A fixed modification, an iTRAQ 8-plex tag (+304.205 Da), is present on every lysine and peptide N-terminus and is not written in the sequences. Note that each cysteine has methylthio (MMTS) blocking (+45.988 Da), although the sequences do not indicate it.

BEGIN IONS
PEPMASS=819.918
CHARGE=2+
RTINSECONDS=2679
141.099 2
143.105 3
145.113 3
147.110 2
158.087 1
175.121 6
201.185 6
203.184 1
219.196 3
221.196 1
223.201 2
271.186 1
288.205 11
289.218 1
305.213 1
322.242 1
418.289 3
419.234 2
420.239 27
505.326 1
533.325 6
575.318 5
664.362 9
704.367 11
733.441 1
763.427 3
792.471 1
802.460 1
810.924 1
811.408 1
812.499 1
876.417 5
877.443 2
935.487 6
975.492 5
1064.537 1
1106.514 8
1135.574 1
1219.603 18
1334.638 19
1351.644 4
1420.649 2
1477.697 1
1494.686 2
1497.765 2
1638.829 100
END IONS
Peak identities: 175.121 (y1+); 288.205 (y2+); 575.318 (y5+); 704.367 (y6+); 876.417 (y8+); 975.492 (y9+); 1106.514 (y10+); 1219.603 (y11+); 420.239 (b1+); 533.325 (b2+); 664.362 (b3+); 763.427 (b4+); 935.487 (b6+); 1064.537 (b7+); 1135.574 (b8+); 1351.644 (b10+); 802.460 (b5-H2O+); 505.326 (a2+); 810.924 (prec-H2O++); 811.408 (prec-NH3++); 305.213 (cleaved tag)
Rank 1: DLMVGDEASELR
Certainty: 99%
Calculated mass: 1637.8237 Da
Bonds covered: 9 of 11
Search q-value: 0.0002
Precursor neutral mass: 1637.821 Da
Stretches of unproven order: G5-D6, S9-E10

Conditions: This one is from Homo sapiens. Sample details: strain: Calu-3; material: cells. The proteins were cleaved with trypsin. Instrument used: TripleTOF 5600.